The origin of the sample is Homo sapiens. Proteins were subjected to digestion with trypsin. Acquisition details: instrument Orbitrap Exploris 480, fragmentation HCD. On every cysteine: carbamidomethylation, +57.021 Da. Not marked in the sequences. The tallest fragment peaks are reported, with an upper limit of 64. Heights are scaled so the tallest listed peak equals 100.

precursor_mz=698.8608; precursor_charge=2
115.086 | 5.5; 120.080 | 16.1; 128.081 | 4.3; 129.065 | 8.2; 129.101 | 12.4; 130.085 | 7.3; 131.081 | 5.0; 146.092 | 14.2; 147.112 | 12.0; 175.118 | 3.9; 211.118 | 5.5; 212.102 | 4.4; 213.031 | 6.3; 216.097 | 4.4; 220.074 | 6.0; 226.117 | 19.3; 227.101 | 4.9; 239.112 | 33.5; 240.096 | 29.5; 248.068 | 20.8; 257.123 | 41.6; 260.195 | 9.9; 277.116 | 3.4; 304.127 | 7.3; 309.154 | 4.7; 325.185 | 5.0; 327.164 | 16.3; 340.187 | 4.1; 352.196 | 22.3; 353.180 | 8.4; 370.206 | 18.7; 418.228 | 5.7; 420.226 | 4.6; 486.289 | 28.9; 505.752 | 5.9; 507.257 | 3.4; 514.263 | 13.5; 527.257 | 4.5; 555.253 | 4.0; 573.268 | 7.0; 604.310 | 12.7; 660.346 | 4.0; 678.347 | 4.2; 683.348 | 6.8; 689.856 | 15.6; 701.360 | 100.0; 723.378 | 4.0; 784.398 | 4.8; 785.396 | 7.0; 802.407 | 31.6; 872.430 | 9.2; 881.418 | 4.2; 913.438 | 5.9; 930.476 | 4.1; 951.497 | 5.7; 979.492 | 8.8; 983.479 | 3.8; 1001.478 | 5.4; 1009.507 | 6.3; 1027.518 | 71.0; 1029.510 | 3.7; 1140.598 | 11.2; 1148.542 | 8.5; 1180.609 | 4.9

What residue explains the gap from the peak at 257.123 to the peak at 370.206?
Taking the difference yields 113.083, in agreement with leucine or isoleucine (L/I), residue mass 113.084.

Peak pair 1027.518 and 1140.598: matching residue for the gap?
Delta = 113.080; match: leucine or isoleucine (L/I) (residue mass 113.084).

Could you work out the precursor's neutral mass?
1395.707 Da, the result of (m/z minus 1.00728) times 2.

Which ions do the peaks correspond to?
y1 +K	147.112
y2 +L	260.195
y3 +C	420.226
y4 +S	507.257
y5 +P	604.310
y6 +P	701.360
y7 +T	802.407
y9 +PQ	1027.518
y9++	514.263
y10 +L	1140.598
b2 +QQ	257.123
b3 +L	370.206
y1-H2O	129.101
y1-NH3	130.085
y6-H2O	683.348
y7-H2O	784.398
y8-NH3	913.438
y9-H2O	1009.507
y9-NH3++	505.752
b2-H2O	239.112
b2-NH3	240.096
b3-H2O	352.196
b3-NH3	353.180
b6-H2O	678.347
precursor-H2O++	689.856
internal SC-CO	220.074
internal PQ	226.117
internal SC	248.068
internal PQT-H2O	309.154
internal PQT	327.164
internal PPSCL	555.253

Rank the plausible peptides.
QQLPQTPPSCLK 0.99

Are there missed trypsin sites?
Count: 0.